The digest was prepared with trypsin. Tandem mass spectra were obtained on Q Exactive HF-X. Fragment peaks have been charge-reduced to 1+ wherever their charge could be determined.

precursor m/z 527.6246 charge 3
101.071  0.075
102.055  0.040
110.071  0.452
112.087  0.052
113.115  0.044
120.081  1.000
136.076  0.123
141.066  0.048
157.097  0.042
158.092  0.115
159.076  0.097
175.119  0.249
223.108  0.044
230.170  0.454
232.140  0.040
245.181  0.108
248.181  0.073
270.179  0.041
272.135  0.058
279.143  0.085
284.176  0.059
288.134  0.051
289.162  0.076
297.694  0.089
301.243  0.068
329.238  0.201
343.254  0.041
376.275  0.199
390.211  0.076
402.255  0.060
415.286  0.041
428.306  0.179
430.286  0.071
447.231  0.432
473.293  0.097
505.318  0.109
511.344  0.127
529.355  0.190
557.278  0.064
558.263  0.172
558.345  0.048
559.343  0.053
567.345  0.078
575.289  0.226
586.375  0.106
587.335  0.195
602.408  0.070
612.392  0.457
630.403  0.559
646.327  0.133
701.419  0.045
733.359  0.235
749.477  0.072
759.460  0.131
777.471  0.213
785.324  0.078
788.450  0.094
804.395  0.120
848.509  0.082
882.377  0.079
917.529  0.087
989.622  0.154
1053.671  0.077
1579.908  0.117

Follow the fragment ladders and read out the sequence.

The 3+ precursor ion, m/z 527.6246, has neutral mass 1579.852 Da.

y series, read from the C-terminus, starting from water plus a proton (19.018):
y1 175.119: +156.101 = R
y2 232.140: +57.021 = G
y3 289.162: +57.022 = G
y4 390.211: +101.049 = T
y5 447.231: +57.020 = G
y6 575.289: +128.058 = Q
y7 646.327: +71.038 = A
y8 733.359: +87.032 = S
y9 804.395: +71.036 = A
Step from the last y ion to MH+: 776.46 = an unread stretch

b ions, from the N-terminus, starting at a proton (1.007):
b1 329.238: +328.231 = V with the terminal +229.16
b2 428.306: +99.068 = V
b3 529.355: +101.049 = T
b4 630.403: +101.048 = T
b5 777.471: +147.068 = F
b6 848.509: +71.038 = A

The peptide matched here is [TMT6plex]-VVTTFASAQGTGGR; its mass is calculated as 1579.852 Da.

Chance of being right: 0.99
Interpreted peaks: immonium Q = 101.07, immonium R-NH3 = 112.09, immonium F = 120.08, internal AS-H2O = 141.07, y1-NH3 = 158.09, internal AS = 159.08, y1 = 175.12, tag ion = 230.17, y2 = 232.14, y3-NH3 = 272.14, y6-H2O^2+ = 279.14, y3 = 289.16, a1 = 301.24, b1 = 329.24, y4 = 390.21, b2 = 428.31, y5 = 447.23, b3-H2O = 511.34, b3 = 529.36, y6-H2O = 557.28, y6-NH3 = 558.26, y6 = 575.29, a4 = 602.41, b4-H2O = 612.39, b4 = 630.40, y7 = 646.33, y8 = 733.36, a5 = 749.48, b5-H2O = 759.46, b5 = 777.47, y9 = 804.40, b6 = 848.51, b7-H2O = 917.53